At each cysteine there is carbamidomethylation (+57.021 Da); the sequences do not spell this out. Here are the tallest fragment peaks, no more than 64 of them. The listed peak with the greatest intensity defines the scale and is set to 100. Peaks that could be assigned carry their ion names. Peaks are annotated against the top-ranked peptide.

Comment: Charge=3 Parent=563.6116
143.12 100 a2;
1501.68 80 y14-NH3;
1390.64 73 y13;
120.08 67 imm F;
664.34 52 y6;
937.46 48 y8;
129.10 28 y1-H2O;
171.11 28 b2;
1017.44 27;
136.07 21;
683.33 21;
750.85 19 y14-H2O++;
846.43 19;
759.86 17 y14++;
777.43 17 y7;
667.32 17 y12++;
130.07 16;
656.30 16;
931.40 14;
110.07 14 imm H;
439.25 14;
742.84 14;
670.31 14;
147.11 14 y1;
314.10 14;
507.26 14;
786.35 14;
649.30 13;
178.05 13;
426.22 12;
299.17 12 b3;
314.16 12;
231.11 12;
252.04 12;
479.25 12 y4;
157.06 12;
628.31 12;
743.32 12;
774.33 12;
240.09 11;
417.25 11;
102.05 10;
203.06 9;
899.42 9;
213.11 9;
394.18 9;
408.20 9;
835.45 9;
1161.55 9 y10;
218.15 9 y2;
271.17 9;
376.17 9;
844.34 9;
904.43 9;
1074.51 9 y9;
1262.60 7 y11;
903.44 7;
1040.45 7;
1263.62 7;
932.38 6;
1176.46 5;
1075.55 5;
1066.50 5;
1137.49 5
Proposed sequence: GIQGATSHCLGQNFAK
Probability: 99%
Formula: C71H113N23O23S | Error: +1.7 ppm | Share of listed intensity explained: 55% | Order not fixed by the main ion series: G1-I2, G11-Q12, N13-F14

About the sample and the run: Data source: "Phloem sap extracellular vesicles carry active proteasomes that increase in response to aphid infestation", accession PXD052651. Species: Cucumis melo var. momordica. The study characterises the proteome of extracellular vesicles isolated from melon phloem sap and asks how it changes in response to aphid infestation. Vesicle samples from aphid-infested and non-infested plants were analysed; each run holds two pooled samples, with two runs per condition. Phloem sap EVs purified, processed by automated SP3 on carboxylate magnetic beads, trypsin digested; nanoLC C18 60 min gradient on TripleTOF 6600plus, data-dependent acquisition. Recorded for this sample: material: phloem sap extracellular vesicles. Digestion of the proteins employed trypsin. Note that the instrument was TripleTOF 5600.